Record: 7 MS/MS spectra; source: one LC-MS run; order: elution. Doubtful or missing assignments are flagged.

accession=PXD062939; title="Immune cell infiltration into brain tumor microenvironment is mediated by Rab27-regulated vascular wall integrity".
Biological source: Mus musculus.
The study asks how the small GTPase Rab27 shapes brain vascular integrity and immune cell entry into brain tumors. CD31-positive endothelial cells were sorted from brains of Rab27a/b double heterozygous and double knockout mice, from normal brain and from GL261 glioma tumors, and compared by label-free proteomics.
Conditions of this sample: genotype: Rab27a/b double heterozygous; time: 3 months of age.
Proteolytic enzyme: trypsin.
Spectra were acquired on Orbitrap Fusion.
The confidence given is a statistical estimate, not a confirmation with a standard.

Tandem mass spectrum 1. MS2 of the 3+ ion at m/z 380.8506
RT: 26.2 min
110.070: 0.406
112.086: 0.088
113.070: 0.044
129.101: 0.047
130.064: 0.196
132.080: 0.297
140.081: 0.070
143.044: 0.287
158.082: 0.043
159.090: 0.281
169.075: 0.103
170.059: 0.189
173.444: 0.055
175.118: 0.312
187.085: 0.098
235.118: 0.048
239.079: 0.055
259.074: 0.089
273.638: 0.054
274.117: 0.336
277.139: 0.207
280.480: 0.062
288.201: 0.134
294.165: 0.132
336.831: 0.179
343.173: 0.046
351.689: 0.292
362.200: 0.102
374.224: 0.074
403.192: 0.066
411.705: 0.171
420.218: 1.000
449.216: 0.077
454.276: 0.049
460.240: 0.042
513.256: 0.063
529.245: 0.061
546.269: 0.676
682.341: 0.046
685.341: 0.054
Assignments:
y1 +R	175.118
y2 +L	288.201
y3 +C[+58.0055]	449.216
y4 +P	546.269
y4++	273.638
y5++ +R	351.689
y6++ +H	420.218
y6+++	280.480
y7++ +W	513.256
y4-NH3	529.245
y5-NH3	685.341
y5-NH3++	343.173
y6-NH3++	411.705
a2	274.117
int(PC[+58.0055])	259.074
int(HR)	294.165
imm H	110.070
imm R-NH3	112.086
imm W	159.090
Plausible peptides: {"DWHRPC[+58.0055]LR": "90%"}
Taxon: Mus musculus

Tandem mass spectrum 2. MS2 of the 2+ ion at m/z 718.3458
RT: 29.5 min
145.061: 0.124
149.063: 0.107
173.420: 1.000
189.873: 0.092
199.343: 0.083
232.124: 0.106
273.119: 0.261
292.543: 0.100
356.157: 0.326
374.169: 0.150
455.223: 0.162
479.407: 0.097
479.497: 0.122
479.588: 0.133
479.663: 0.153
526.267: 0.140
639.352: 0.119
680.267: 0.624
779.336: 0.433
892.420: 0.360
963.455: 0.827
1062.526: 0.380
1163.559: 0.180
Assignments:
y7	680.267
y8 +V	779.336
y9 +L	892.420
y10 +A	963.455
y11 +V	1062.526
b2 +SG	145.061
b3 +Q	273.119
b4 +T	374.169
b4-H2O	356.157
b5-H2O	455.223
b6-H2O	526.267
b7-H2O	639.352
Plausible peptides: {"SGQTVALVGNSGC[+58.0055]GK": "90%"}

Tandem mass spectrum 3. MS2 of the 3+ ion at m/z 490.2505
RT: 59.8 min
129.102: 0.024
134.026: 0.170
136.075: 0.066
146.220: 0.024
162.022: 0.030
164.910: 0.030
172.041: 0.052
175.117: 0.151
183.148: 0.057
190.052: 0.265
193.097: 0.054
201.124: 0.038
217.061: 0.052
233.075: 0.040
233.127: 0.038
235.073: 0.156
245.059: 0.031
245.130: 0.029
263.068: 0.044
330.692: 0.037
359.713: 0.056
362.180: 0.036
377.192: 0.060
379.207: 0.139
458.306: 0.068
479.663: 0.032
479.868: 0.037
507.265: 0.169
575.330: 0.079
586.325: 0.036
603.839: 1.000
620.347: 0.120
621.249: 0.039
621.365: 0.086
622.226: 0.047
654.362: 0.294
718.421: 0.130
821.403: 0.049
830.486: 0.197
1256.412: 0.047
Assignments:
y1 +R	175.117
y3 +GF	379.207
y4 +Q	507.265
y5 +L	620.347
y7 +PI	830.486
y9++ +YR	575.330
y10++ +G	603.839
y11++ +T	654.362
b2 +C[+58.0055]T	263.068
y3-NH3	362.180
b2-H2O	245.059
b5-NH3	622.226
a1	134.026
a2	235.073
int(GYR)	377.192
imm Y	136.075
Plausible peptides: {"C[+58.0055]TGYRPILQGFR": "90%"}
Taxon: Mus musculus

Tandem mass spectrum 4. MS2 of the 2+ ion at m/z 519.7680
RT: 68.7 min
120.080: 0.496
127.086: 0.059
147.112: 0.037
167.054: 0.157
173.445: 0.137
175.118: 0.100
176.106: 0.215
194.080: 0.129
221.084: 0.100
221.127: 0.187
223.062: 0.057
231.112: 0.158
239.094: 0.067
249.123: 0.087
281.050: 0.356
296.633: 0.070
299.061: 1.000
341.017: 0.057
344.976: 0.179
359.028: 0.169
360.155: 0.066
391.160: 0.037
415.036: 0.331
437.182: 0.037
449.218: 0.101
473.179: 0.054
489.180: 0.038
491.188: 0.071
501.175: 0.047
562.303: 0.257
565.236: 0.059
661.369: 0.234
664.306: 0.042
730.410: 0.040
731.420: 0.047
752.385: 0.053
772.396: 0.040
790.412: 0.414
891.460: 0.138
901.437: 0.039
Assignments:
y1 +R	175.118
y3 +C[+58.0055]L	449.218
y4 +L	562.303
y5 +V	661.369
y6 +E	790.412
y7 +T	891.460
b2 +FT	249.123
y6-H2O	772.396
b2-H2O	231.112
b3-H2O	360.155
a2	221.127
imm F	120.080
Plausible peptides: {"FTEVLC[+58.0055]LR": "90%"}
Taxon: Mus musculus

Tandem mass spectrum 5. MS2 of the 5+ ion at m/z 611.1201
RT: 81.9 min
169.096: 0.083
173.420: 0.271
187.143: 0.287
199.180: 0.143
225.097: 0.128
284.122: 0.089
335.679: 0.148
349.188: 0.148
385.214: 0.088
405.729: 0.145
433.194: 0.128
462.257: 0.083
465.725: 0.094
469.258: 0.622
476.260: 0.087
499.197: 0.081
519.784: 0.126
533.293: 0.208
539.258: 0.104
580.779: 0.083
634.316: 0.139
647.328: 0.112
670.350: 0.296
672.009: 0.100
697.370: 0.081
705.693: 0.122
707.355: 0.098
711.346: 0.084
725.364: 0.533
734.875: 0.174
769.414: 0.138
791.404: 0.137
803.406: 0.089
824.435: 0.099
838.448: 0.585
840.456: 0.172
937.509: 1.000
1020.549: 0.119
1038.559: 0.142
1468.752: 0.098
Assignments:
y4	462.257
y5 +A	533.293
y6 +H	670.350
y6++	335.679
y7 +V	769.414
y7++	385.214
y8 +A	840.456
y14	1468.752
y14++	734.875
y15++ +H	803.406
y18+++ +ASH	634.316
b6	725.364
b7 +L	838.448
b8 +V	937.509
b8++	469.258
b9 +T	1038.559
b9++	519.784
b18+++	672.009
b19+++ +T	705.693
b6-H2O	707.355
b9-H2O	1020.549
a2	199.180
a6	697.370
int(PA)	169.096
int(SH)	225.097
int(PAD)	284.122
int(ASHH)	433.194
int(PAVHA)	476.260
int(LSHC[+58.0055])	499.197
Plausible peptides: {"LLSHC[+58.0055]LLVTLASHHPADFTPAVHASLDK": "90%"}

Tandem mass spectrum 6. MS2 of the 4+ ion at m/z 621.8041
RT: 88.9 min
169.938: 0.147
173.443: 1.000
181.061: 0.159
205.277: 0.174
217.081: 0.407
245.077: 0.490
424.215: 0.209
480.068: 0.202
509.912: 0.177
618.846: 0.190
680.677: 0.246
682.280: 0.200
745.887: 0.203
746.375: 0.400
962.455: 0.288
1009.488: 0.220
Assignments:
y6	746.375
y7++ +T	424.215
y8 +D	962.455
y19+++	680.677
b2 +DE	245.077
a2	217.081
Plausible peptides: {"DEVTC[+58.0055]VGHIIGAVVADTPEHAHR": "60%"}

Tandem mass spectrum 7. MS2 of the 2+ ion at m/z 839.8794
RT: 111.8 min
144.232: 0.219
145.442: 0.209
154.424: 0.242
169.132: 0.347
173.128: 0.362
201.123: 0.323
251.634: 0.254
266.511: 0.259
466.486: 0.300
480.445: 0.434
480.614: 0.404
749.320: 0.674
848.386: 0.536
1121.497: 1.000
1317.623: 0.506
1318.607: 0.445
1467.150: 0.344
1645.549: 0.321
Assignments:
y6	749.320
y7 +V	848.386
y9 +SW	1121.497
y11 +PV	1317.623
b2 +SL	201.123
a2	173.128
Plausible peptides: {"SLC[+58.0055]PVSWVSAWDDR": "90%"}
Taxon: Mus musculus